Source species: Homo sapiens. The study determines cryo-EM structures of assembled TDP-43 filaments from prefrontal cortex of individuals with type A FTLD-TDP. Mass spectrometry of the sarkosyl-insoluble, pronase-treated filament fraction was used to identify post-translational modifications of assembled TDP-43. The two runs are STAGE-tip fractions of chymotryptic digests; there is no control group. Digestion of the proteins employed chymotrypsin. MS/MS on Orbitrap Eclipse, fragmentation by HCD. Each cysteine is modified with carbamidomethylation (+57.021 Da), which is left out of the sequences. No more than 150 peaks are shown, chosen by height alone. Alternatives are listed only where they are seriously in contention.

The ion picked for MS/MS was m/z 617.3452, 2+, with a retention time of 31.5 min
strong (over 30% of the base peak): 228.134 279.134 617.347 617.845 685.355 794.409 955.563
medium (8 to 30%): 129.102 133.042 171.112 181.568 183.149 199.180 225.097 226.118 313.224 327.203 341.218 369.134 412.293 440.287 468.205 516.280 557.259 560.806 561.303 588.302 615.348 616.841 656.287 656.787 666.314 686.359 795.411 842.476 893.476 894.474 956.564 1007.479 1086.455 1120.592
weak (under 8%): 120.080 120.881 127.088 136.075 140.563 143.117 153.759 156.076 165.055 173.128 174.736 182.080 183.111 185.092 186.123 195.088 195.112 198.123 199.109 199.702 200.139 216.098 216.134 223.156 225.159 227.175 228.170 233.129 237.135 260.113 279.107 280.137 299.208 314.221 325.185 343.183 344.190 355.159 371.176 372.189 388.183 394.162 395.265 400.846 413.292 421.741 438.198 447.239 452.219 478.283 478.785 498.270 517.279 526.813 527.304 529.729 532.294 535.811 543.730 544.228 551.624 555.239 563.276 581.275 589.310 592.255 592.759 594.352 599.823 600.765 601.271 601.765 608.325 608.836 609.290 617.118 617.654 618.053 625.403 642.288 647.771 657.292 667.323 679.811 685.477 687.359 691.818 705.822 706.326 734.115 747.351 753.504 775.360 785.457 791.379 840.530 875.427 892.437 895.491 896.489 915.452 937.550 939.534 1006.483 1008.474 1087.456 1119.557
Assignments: 182.08 = y_1 +Y, 279.13 = y_2 +P, 394.16 = y_3 +D, 609.29 = y_5 +KS, 666.31 = y_6 +G, 794.41 = y_7 +K, 893.48 = y_8 +V, 447.24 = y_8(2+), 532.29 = y_10(2+) +GL, 1120.59 = y_11 +G, 560.81 = y_11(2+), 171.11 = b_2 +LG, 228.13 = b_3 +G, 341.22 = b_4 +L, 440.29 = b_5 +V, 625.40 = b_7 +KG, 753.50 = b_8 +K, 840.53 = b_9 +S, 955.56 = b_10 +D, 478.28 = b_10(2+), 526.81 = b_11(2+) +P, 592.26 = y_5-17, 937.55 = b_10-18, 143.12 = a_2, 200.14 = a_3, 313.22 = a_4, 412.29 = a_5, 608.84 = prec-17(2+), 617.35 = prec(2+), 186.12 = internal KG, 198.12 = internal KS-18, 216.13 = internal KS, 228.17 = internal VK, 314.22 = internal KGK, 327.20 = internal GGLV, 388.18 = internal GKSD, 136.08 = imm(Y), 280.14 = y_2 M+1, 413.29 = a_5 M+1, 478.79 = b_10(2+) M+1, 561.30 = y_11(2+) M+1, 617.85 = prec(2+) M+1, 667.32 = y_6 M+1, 795.41 = y_7 M+1, 894.47 = y_8 M+1, 956.56 = b_10 M+1
Proposed peptides:
* LGGLVKGKSDPY - 99%
Precursor error: -0.5 ppm
Explained intensity: 53%
Cleavages seen: 11 of 11
Protein's organism: Homo sapiens
Neutral mass: 1232.676 Da
Order taken from the database: none